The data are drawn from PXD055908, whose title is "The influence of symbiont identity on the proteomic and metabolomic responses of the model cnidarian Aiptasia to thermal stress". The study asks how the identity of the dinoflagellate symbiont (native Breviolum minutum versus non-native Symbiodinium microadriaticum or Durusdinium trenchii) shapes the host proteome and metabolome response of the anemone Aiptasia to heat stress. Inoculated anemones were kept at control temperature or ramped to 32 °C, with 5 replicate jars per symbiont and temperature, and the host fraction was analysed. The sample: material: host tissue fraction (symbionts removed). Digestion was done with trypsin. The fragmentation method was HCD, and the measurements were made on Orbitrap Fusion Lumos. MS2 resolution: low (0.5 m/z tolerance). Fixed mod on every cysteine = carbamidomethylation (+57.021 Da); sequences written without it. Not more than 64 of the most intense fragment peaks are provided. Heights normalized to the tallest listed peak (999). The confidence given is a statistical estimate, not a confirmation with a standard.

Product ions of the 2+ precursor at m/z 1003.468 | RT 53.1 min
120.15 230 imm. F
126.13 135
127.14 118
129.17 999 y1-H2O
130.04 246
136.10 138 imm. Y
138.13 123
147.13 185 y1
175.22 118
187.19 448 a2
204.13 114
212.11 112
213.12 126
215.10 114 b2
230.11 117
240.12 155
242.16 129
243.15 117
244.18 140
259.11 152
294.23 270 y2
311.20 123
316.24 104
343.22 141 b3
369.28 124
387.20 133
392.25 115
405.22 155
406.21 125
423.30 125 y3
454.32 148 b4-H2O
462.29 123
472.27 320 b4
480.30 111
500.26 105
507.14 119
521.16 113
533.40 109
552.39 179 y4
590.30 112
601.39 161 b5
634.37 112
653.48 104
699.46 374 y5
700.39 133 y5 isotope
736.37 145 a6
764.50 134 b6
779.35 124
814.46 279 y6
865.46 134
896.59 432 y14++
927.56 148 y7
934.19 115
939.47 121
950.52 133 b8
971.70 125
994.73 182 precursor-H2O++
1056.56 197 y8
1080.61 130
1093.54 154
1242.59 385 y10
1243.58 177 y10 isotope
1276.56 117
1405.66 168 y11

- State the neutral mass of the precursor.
  A neutral mass of 2004.921 Da follows from (m/z − 1.00728) × 2.

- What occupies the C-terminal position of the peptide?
  K, lysine.

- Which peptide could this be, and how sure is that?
  TLKEEYGEEIDFEEFK - 0.99

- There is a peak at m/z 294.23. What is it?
  m/z 294.23 is y2: the last 2 residues (FK), charge 1+.

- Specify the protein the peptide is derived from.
  EF-hand domain-containing protein (A0A913YRM7), residues 57 to 72.